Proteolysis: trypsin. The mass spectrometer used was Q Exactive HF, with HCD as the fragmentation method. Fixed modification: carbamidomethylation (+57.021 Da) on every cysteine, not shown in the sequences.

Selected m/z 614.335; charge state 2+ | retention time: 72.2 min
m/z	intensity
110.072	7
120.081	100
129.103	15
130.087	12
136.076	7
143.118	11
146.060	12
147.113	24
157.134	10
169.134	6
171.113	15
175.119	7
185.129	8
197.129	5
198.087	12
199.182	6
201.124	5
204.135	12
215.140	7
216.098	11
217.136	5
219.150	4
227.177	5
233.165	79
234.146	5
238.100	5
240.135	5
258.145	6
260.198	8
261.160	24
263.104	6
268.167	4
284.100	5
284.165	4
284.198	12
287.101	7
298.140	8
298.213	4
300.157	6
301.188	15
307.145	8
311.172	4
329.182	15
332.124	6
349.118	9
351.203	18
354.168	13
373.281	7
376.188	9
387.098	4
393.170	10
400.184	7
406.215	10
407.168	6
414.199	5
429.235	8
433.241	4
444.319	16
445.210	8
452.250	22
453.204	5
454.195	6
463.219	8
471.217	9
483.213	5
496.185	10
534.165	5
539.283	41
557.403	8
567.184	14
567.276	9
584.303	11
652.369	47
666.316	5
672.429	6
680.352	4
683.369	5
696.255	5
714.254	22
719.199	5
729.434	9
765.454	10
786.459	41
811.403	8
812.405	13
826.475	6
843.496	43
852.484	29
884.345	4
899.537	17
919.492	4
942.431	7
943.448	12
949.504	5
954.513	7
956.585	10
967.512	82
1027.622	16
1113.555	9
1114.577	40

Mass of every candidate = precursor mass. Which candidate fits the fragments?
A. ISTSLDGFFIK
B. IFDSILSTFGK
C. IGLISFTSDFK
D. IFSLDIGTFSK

B (IFDSILSTFGK). Number of matched b and y ions: 4 for A, 13 for B, 4 for C and 7 for D.

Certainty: secure
Assignments: y1 147.113, y2 204.135, y3 351.203, y4 452.250, y5 539.283, y6 652.369, y7 765.454, y8 852.484, y9 967.512, y10 1114.577, b2 261.160, b3 376.188, b4 463.219, y1-H2O 129.103, y1-NH3 130.087, y9-H2O 949.504, b4-H2O 445.210, a2 233.165, internal IL-CO 199.182, internal SI 201.124, internal IL 227.177, internal FD 263.104, internal DSIL 429.235, F immonium 120.081